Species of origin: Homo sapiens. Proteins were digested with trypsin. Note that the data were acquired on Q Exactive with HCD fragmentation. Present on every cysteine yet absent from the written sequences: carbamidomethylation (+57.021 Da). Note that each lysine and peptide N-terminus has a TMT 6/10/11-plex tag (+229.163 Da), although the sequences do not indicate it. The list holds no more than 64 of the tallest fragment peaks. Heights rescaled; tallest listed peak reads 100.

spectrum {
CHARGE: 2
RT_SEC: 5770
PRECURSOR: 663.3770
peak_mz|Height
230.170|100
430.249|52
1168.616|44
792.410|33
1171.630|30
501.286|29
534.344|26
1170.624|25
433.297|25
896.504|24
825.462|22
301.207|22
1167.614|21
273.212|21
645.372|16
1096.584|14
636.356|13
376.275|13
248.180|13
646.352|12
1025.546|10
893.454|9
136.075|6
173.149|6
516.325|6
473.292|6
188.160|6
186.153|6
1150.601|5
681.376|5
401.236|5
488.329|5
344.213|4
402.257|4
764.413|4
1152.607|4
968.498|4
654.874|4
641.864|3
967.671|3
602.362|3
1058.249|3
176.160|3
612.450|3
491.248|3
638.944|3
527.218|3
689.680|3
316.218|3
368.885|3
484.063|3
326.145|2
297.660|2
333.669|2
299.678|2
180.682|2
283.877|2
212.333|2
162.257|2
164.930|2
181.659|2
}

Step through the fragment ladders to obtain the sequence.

Precursor m/z = 663.3770, charge = 2+, neutral mass = 1324.739 Da.

y series (read from the C-terminus; start 19.018, water plus a proton):
y1 376.275: +357.257 = K(+229.16)
y2 433.297: +57.022 = G
y3 534.344: +101.047 = T
y5 825.462: +291.118 = a gap that may be Q + Y (this step gives no order)
y6 896.504: +71.042 = A
y7 1025.546: +129.042 = perhaps E
Subtracting the last y ion from MH+: 300.20 = A with the terminal +229.16

Stepping through the b ions from the N-terminus, beginning from a proton (1.007):
b1 301.207: +300.200 = A with the terminal +229.16
b2 430.249: +129.042 = perhaps E
b3 501.286: +71.037 = A
b5 792.410: +291.124 = a gap that may be Q + Y (this step gives no order)
b6 893.454: +101.044 = T
From the last b ion up to MH+ less water: 414.28 = a gap that may be G + K(+229.16) (this step gives no order)

Together the steps give A[129.042 Da]A[291.124 Da]TGK, with each open stretch written as its mass.

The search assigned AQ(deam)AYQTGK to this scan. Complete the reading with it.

- Q(deam): calculated 129.043, observed 129.042
- YQ: calculated 291.122, observed 291.124
The peptide's calculated mass is 1324.739 Da.

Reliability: 99%
Matched peaks:
  136.08 Imm-Y
  230.17 cleaved tag
  273.21 a1
  301.21 b1
  376.28 y1
  402.26 a2
  430.25 b2
  433.30 y2
  473.29 a3
  501.29 b3
  534.34 y3
  645.37 y4-NH3
  764.41 a5
  792.41 b5
  825.46 y5
  893.45 b6
  896.50 y6
  1025.55 y7